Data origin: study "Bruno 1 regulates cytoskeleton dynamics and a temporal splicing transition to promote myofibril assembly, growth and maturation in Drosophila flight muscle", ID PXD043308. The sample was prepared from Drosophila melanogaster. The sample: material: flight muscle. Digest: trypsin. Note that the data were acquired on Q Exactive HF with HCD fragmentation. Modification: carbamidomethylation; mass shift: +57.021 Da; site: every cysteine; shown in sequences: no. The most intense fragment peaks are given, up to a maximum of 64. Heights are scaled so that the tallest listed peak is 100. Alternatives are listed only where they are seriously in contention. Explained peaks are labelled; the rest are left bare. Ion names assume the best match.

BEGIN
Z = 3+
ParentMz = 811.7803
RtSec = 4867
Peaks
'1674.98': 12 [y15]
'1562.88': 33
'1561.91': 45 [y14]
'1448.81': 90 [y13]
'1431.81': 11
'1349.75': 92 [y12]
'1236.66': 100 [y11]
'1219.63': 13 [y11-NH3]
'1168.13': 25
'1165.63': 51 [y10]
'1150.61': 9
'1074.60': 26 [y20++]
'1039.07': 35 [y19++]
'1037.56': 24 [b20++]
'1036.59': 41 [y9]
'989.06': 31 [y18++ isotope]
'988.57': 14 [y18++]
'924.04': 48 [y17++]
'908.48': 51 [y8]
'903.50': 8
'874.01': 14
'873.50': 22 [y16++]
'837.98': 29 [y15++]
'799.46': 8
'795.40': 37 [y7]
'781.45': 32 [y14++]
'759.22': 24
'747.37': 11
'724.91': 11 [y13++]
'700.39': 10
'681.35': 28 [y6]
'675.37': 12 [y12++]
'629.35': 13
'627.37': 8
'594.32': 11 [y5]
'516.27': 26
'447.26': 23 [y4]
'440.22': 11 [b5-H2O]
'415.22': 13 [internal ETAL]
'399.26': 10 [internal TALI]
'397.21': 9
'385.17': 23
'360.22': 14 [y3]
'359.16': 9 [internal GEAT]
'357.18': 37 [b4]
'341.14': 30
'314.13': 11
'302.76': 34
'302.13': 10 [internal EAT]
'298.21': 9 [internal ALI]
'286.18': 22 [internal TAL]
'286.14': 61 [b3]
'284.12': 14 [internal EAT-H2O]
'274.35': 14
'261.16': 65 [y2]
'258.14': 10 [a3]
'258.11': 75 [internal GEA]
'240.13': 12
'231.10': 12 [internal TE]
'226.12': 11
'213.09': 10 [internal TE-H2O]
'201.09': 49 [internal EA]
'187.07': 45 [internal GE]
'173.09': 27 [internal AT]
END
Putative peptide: VGEATETALIVLAEKLNSFSVNK
ID confidence: 0.99
Other contenders: none
Mods: none
Theoretical neutral mass: 2432.3163 Da
Precursor error: +1.2 ppm
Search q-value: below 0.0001
Protein match: Calcium-transporting ATPase sarcoplasmic/endoplasmic reticulum type (SERCA, P22700)
Position in protein: 437-459
Taxon: Drosophila melanogaster